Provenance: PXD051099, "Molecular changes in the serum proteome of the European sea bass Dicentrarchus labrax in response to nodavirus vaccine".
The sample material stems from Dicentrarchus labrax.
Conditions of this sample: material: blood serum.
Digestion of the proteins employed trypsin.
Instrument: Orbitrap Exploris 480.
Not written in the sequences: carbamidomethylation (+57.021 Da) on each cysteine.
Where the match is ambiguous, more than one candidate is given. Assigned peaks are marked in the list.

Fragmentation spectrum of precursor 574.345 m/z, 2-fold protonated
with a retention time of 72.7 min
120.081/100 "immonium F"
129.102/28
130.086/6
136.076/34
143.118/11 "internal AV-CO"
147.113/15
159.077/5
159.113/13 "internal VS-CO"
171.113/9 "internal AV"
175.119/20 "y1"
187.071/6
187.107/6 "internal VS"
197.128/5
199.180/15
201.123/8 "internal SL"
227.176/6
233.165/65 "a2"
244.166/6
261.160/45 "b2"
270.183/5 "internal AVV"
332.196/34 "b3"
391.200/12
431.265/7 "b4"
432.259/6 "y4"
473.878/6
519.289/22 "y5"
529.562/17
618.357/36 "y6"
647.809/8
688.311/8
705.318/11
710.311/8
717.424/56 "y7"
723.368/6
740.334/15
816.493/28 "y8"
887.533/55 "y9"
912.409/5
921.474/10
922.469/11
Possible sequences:
1. FLAVVVSSLGR: 0.99
Elemental formula: C53H90N14O14; Calculated mass: 1146.6761 Da; Explained intensity: 68%; Cleavages seen: 7 of 10